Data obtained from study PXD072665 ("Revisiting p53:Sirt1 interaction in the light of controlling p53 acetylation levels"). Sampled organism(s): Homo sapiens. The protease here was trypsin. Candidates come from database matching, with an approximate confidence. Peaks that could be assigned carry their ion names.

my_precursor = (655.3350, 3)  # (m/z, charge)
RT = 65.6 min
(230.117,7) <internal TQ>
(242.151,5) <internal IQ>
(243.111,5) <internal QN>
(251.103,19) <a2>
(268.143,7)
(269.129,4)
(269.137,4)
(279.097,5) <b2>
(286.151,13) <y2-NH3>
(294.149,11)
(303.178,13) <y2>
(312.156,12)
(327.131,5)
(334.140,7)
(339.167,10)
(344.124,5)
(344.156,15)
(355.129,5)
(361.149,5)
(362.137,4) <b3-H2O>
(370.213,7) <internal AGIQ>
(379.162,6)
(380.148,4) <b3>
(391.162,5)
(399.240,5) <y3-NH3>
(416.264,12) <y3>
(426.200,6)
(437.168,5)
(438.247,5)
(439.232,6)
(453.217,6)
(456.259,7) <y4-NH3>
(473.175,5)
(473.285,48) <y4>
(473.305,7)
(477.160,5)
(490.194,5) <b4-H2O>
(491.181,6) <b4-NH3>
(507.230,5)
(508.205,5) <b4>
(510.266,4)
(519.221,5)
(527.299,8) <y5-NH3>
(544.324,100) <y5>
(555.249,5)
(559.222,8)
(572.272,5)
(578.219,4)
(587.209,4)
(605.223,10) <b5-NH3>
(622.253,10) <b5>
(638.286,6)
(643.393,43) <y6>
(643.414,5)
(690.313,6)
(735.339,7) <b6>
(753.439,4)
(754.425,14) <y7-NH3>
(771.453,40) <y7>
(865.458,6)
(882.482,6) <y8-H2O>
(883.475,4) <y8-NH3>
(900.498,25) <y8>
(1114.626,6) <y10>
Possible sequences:
1) N[Deamidated]YTQNIDTLEQVAGIQR, 80%
2) NYTQ[Deamidated]NIDTLEQVAGIQR, 15%